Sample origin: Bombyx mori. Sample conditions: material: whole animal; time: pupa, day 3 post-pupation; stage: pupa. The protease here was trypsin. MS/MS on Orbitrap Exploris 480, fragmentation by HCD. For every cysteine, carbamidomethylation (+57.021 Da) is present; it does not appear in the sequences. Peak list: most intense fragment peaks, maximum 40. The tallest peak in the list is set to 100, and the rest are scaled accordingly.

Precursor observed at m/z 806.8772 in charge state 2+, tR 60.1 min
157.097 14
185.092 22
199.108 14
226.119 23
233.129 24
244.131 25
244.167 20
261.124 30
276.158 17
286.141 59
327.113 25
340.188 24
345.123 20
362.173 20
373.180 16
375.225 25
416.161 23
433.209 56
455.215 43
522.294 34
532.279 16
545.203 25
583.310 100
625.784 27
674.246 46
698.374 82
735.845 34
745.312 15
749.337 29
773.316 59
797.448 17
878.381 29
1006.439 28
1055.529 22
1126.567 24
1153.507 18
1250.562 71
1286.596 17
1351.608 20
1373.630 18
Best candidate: AAPSCAEEVPLEDKP
Match confidence: 99%
Precursor error: -3.2 ppm
Protein match: Uncharacterized protein (A0A8R2LX12)
Protein's organism: Bombyx mori
Fragment annotation: 244.167 [y2]; 327.113 [internal PSC-H2O]; 340.188 [internal PLE]; 345.123 [internal PSC]; 416.161 [internal APSC]; 455.215 [internal EEVP]; 545.203 [internal PSCAE]; 583.310 [y5-H2O]; 674.246 [internal PSCAEE]; 698.374 [y6]; 735.845 [y13 2+]; 797.448 [y7]; 1055.529 [y9]; 1126.567 [y10]; 1286.596 [y11]; 1373.630 [y12]
Apparently also in the isolation window: YPTPFQEGTCANAR (2+), giving 261.124 [b2]; 362.173 [b3]; 749.337 [y7]; 878.381 [y8]; 1006.439 [y9]; 1153.507 [y10]; 1250.562 [y11]; 1351.608 [y12]